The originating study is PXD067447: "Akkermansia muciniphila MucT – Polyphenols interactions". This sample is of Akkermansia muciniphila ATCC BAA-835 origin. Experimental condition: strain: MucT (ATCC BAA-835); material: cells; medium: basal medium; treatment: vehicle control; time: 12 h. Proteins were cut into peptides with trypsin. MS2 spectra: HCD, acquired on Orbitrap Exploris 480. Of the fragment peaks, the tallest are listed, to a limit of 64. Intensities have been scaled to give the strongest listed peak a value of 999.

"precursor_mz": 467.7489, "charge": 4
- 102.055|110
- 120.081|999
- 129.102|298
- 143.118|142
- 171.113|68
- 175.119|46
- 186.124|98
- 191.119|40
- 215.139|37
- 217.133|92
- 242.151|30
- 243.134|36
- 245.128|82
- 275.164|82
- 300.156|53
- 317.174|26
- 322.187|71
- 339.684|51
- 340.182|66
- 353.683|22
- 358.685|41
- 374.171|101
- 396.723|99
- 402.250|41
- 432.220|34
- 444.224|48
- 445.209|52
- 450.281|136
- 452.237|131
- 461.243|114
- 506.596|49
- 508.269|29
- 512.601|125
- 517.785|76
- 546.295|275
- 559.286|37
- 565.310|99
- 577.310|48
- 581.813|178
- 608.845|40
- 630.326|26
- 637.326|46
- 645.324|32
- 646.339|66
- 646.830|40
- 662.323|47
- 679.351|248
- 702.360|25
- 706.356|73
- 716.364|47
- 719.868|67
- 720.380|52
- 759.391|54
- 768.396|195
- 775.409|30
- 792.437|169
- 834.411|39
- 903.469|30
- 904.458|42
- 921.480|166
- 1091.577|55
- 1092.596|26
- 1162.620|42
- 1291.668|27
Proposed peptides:
1) FGKPFEAGLELNDKFR (0.99)
Molecular formula: C87H130N22O24; Error: +2.0 ppm; Explained intensity: 82%; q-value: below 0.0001; Organism: Akkermansia muciniphila
Annotated peaks: 102.055 immonium E; 120.081 immonium F; 143.118 internal GL-CO; 171.113 internal GL; 175.119 y1; 186.124 internal GK; 215.139 internal LE-CO; 217.133 y3-NH3²⁺; 242.151 internal AGL; 243.134 internal LE; 245.128 internal PF; 300.156 internal GLE; 322.187 y2; 340.182 y5²⁺; 353.683 b6²⁺; 374.171 internal PFE; 396.723 y6²⁺; 445.209 internal PFEA; 450.281 y3; 452.237 y7-H2O²⁺; 461.243 y7²⁺; 512.601 y13³⁺; 517.785 y8²⁺; 546.295 y9²⁺; 565.310 y4; 577.310 b5; 581.813 y10²⁺; 637.326 y11-H2O²⁺; 646.339 y11²⁺; 662.323 y5-NH3; 679.351 y5; 706.356 b6; 719.868 y12²⁺; 759.391 b7-H2O; 768.396 y13²⁺; 775.409 y6-NH3; 792.437 y6; 834.411 b8; 903.469 y7-H2O; 904.458 y7-NH3; 921.480 y7; 1091.577 y9; 1162.620 y10; 1291.668 y11